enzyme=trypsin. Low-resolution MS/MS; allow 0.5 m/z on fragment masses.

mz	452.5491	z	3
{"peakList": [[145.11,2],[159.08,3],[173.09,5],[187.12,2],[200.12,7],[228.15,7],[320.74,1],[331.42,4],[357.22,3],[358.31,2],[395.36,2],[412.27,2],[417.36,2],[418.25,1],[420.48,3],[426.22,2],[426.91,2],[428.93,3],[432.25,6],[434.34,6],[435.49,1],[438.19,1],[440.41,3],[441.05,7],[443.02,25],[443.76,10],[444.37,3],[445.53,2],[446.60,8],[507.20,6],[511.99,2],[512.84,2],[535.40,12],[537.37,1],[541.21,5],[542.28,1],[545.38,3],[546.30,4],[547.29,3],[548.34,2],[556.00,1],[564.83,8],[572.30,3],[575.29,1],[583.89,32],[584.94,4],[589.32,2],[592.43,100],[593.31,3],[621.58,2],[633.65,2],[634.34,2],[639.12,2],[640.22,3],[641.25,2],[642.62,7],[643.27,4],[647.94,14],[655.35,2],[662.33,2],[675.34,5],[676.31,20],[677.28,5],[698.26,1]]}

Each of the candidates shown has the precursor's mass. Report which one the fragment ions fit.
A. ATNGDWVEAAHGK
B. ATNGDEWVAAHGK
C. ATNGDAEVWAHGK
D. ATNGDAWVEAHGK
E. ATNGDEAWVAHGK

Option D.

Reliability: 0.99
Identified fragments: 592.43 y11++ | 535.40 y10++ | 173.09 b2 | 541.21 y5 | 640.22 y6 | 159.08 W immonium | 641.25 y6 iso1 | 542.28 y5 iso1